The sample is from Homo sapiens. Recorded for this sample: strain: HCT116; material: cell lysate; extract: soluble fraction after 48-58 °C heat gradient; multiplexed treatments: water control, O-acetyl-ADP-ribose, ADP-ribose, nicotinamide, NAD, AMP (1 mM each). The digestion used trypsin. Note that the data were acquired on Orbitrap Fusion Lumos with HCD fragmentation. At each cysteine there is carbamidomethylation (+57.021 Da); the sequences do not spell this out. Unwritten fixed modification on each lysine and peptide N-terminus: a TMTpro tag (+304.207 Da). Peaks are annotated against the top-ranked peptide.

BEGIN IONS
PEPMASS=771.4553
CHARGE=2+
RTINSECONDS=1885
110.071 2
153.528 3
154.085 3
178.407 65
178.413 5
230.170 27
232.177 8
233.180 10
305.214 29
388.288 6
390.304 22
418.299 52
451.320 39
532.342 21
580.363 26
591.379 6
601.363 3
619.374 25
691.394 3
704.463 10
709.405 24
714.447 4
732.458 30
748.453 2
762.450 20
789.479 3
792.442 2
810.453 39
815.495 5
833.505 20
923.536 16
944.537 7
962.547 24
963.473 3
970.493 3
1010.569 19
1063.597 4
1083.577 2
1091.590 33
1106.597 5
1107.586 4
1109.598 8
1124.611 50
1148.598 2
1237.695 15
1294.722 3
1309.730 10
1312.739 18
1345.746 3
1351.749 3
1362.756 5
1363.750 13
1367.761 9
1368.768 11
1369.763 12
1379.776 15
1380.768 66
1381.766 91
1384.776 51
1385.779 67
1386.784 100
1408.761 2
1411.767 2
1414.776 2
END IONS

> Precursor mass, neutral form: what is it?
Using (m/z − 1.00728) × 2, the mass is 1540.896 Da.

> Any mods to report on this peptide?
None.

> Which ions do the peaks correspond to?
y1 451.320, y2 580.363, y3 709.405, y4 810.453, y5 923.536, y6 1010.569, y7 1124.611, b1 418.299, b2 532.342, b3 619.374, b4 732.458, b5 833.505, b6 962.547, b7 1091.590, y3-18 691.394, y4-18 792.442, y7-18 1106.597, y7-17 1107.586, b3-18 601.363, b4-18 714.447, b5-18 815.495, b6-18 944.537, a1 390.304, a3 591.379, a4 704.463, a7 1063.597, precursor-18(2+) 762.450, whole tag 305.214

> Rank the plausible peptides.
INSLTEEK, probability 0.99

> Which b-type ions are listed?
b1, b2, b3, b4, b5, b6 and b7.